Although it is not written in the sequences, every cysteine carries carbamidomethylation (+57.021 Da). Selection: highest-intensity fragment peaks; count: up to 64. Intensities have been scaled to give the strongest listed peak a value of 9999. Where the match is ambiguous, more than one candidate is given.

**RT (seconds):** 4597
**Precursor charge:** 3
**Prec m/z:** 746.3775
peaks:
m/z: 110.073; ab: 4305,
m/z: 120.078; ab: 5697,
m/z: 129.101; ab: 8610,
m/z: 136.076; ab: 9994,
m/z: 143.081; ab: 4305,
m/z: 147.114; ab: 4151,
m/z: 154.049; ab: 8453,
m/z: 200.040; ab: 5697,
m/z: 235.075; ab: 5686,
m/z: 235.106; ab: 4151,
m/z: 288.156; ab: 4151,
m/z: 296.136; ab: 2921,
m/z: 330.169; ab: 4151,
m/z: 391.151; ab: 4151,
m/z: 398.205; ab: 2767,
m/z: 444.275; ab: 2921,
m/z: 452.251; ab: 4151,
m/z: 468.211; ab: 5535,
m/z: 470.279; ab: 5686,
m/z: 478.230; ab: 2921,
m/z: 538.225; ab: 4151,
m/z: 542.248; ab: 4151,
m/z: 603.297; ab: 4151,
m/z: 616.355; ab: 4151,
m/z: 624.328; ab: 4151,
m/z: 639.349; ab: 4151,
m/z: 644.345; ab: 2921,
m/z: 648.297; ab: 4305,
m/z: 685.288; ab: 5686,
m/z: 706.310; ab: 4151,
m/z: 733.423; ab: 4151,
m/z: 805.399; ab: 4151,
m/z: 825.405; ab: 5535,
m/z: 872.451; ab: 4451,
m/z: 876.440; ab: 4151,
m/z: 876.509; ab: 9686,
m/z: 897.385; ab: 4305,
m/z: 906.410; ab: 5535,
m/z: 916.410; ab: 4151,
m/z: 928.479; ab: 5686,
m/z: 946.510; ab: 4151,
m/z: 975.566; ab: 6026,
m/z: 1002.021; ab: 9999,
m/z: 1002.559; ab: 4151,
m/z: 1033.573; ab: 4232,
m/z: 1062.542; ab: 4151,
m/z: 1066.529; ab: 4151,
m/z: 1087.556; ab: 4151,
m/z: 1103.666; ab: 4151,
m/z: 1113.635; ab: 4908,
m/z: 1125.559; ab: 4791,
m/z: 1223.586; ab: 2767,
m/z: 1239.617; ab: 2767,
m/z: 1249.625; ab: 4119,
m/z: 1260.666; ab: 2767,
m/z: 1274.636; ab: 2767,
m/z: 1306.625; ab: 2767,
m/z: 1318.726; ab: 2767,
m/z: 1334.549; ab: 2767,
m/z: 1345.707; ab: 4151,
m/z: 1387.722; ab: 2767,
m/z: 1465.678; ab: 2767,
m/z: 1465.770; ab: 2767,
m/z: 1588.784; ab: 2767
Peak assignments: 129.101 (y1-H2O), 147.114 (y1), 235.075 (b2), 733.423 (y13^2), 876.509 (y8), 928.479 (y16^2), 975.566 (y9), 1002.021 (y17^2), 1066.529 (y18-H2O^2), 1103.666 (y10)
Sequences that fit:
  SM(+15.99)FDQFFNTKVTDSSIIIK 0.90
Mods: oxidation on M2; Monoisotopic mass: 2236.1086 Da; Precursor error: +0.9 ppm; Share of listed intensity explained: 22%; Backbone bonds with an ion: 7 of 18; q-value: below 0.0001; Observed mass: 2236.111 Da

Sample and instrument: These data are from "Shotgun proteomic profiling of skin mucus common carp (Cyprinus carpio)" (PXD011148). The analysed material came from Cyprinus carpio. The digest was prepared with trypsin. Run on TripleTOF 5600.